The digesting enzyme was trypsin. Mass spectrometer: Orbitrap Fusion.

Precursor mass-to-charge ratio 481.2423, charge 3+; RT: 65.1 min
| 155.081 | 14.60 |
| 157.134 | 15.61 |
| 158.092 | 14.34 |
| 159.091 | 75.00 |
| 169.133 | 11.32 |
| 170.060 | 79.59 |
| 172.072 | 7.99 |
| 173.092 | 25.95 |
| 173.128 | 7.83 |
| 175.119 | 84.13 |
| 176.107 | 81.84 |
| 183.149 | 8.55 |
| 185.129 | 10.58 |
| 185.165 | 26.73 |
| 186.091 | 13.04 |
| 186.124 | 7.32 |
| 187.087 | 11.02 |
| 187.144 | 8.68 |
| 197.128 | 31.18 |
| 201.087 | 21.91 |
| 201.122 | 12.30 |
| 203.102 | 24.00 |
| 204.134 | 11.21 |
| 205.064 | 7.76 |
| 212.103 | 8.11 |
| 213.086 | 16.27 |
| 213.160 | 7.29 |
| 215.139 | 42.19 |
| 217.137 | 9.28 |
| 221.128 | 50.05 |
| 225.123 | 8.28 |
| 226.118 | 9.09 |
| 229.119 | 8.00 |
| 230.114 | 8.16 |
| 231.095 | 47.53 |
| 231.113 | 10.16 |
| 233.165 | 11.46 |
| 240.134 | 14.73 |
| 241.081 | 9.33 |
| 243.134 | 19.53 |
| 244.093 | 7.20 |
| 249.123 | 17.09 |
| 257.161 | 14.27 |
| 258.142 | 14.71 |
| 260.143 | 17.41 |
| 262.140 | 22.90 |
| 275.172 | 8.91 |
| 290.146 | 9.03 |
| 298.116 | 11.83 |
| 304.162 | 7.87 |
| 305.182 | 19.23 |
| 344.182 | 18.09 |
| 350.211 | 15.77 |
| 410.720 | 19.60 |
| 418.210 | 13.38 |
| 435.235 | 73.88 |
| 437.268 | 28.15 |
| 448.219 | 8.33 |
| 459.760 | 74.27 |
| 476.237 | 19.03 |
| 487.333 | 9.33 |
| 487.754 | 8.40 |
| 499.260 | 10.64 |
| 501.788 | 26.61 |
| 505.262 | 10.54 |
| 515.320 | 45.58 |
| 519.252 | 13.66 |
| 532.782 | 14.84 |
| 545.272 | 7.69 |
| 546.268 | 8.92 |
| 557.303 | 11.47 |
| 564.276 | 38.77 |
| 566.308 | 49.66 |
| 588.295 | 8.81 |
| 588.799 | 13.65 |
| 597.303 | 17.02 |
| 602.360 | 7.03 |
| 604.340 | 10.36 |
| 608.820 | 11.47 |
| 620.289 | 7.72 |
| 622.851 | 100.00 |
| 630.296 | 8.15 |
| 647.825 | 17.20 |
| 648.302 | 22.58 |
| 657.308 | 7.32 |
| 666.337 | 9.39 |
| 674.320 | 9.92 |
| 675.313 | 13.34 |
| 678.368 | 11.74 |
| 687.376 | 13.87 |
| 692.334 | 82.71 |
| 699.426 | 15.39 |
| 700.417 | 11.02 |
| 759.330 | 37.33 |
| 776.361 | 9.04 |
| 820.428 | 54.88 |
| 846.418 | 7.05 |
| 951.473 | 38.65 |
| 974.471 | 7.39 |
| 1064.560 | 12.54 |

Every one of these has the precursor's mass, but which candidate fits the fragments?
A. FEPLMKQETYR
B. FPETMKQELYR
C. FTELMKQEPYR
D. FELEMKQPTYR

Candidate C, FTELMKQEPYR.

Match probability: 99%
Assigned peaks: 158.092 [y1-NH3]; 175.119 [y1]; 221.128 [a2]; 231.113 [b2-H2O]; 249.123 [b2]; 344.182 [int(TEL)]; 410.720 [y6++]; 418.210 [y3-NH3]; 435.235 [y3]; 476.237 [y7++]; 532.782 [y8++]; 546.268 [y4-H2O]; 564.276 [y4]; 588.295 [y9-H2O++]; 597.303 [y9++]; 647.825 [y10++]; 674.320 [y5-H2O]; 675.313 [y5-NH3]; 692.334 [y5]; 820.428 [y6]; 951.473 [y7]; 1064.560 [y8]
Likely also present: WQEAWDK (2+, m/z 481.72): 262.140 [y2]; 448.219 [y3]; 519.252 [y4]; 648.302 [y5]; 776.361 [y6]